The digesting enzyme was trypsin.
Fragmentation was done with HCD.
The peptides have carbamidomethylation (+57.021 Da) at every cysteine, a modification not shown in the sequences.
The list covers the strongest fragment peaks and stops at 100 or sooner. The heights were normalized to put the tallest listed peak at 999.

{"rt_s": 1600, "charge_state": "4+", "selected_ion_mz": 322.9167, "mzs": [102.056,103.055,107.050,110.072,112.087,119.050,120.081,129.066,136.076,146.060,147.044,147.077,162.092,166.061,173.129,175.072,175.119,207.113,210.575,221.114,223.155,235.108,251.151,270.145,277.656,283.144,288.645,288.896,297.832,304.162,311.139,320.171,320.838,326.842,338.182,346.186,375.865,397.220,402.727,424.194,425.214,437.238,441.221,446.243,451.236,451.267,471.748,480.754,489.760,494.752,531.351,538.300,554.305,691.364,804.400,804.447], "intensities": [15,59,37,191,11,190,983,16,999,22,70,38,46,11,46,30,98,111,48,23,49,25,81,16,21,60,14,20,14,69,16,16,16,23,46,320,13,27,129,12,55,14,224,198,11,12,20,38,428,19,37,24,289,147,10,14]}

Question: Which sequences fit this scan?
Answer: YFSSLHIHER (very strong)

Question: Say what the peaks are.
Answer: y1 +R 175.119, y2 +E 304.162, y3 +H 441.221, y3++ 221.114, y4 +I 554.305, y4++ 277.656, y5 +H 691.364, y5++ 346.186, y6 +L 804.447, y6++ 402.727, y7++ +S 446.243, y7+++ 297.832, y8++ +S 489.760, y8+++ 326.842, y9+++ +F 375.865, b2 +YF 311.139, y3-NH3 424.194, y7-H2O++ 437.238, y8-H2O++ 480.754, a2 283.144, int(SS-CO) 147.077, int(SS) 175.072, int(FS-CO) 207.113, int(LH-CO) 223.155, int(FS) 235.108, int(LH) 251.151, int(SLH-H2O) 320.171, int(SLH) 338.182, int(SSLH) 425.214, int(SLHI) 451.267, Imm-E 102.056, Imm-H 110.072, Imm-R-NH3 112.087, Imm-F 120.081, Imm-Y 136.076